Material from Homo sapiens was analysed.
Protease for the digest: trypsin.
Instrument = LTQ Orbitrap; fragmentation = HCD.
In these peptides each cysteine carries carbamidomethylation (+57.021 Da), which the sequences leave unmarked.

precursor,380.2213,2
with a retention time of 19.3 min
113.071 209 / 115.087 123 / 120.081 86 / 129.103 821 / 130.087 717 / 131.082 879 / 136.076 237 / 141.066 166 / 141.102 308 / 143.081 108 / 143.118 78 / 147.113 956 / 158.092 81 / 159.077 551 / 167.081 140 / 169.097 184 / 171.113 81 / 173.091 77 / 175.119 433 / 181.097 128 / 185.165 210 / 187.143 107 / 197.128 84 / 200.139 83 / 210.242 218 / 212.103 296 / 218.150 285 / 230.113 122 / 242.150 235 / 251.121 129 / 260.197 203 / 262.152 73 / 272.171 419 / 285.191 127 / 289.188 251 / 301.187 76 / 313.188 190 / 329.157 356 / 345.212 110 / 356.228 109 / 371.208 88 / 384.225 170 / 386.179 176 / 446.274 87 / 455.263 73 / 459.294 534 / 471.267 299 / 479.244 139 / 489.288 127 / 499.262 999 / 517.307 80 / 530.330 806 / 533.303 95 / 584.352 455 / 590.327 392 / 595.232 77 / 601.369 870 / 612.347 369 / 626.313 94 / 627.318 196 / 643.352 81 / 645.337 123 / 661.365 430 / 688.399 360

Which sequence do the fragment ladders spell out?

A precursor at m/z 380.2213 with charge 2+ means a neutral mass of 758.428 Da.

y ladder (C-terminus first), start = water + proton (19.018):
y1 147.113: +128.095 = K
y2 218.150: +71.037 = A
y3 289.188: +71.038 = A
y5 459.294: +170.106 = a mass that would fit A + V, or G + L/I
y6 530.330: +71.036 = A
y7 601.369: +71.039 = A
y8 688.399: +87.030 = S
Delta (MH+ - last y): 71.04 = A

Starting from a proton (1.007), the b series reads from the N-terminus:
b2 159.077: +158.070 = a mass that would fit A + S, or G + T
b3 230.113: +71.036 = A

These steps get as far as ASAA[170.106]AAK, leaving the gaps open.

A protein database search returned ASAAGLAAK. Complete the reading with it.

GL accounts for the 170.106 gap (calc. 170.106).
Total: 758.429 Da calculated, 758.428 Da from the precursor.

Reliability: confident, 99%
Identified fragments: 115.09 int(AA-CO), 129.10 y1-H2O, 130.09 y1-NH3, 131.08 a2, 141.07 b2-H2O, 143.08 int(AA), 143.12 int(GL-CO), 147.11 y1, 159.08 b2, 171.11 int(GL), 200.14 y2-H2O, 212.10 b3-H2O, 218.15 y2, 230.11 b3, 242.15 int(AGL), 289.19 y3, 301.19 y7 2+, 313.19 int(AAGL), 459.29 y5, 530.33 y6, 601.37 y7, 688.40 y8